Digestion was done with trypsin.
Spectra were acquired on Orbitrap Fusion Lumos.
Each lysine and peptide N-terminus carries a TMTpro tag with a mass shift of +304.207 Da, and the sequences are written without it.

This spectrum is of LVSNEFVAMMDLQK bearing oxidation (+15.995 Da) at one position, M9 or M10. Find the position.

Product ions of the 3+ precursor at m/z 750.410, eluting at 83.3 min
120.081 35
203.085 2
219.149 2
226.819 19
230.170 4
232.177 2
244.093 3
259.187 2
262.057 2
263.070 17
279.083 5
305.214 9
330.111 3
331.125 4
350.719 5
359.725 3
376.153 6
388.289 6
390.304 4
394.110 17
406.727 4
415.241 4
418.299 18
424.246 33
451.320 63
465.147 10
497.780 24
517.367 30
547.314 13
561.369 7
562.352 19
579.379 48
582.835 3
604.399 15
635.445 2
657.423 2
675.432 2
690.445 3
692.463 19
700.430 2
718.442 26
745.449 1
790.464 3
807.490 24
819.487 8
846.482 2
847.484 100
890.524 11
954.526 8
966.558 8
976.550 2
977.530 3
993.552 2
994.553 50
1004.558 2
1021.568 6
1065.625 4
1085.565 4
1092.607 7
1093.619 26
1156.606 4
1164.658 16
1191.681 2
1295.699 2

The modified residue is M10: LVSNEFVAMM[+15.9949]DLQK. M10, not M9, is consistent with y5 at 954.526 and b9 at 1295.699.

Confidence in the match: 0.99
Matched peaks:
immonium F 120.081
AM internal 203.085
NE internal 244.093
M[+15.9949]D internal 263.070
MM[+15.9949] internal 279.083
tag ion 305.214
SNE internal 331.125
M[+15.9949]DL internal 376.153
a1 390.304
MM[+15.9949]D internal 394.110
b1 418.299
y1 451.320
AMM[+15.9949]D internal 465.147
b2 517.367
y2-H2O 561.369
y2-NH3 562.352
y2 579.379
b3 604.399
y3-NH3 675.432
a4 690.445
y3 692.463
b4-H2O 700.430
b4 718.442
y4-NH3 790.464
y4 807.490
a5 819.487
b5 847.484
y5-CH4SO 890.524
y5 954.526
a6 966.558
b6-H2O 976.550
b6-NH3 977.530
b6 994.553
y6-CH4SO 1021.568
a7 1065.625
y6 1085.565
y7-CH4SO 1092.607
b7 1093.619
y7 1156.606
b8 1164.658
y8-CH4SO 1191.681
b9 1295.699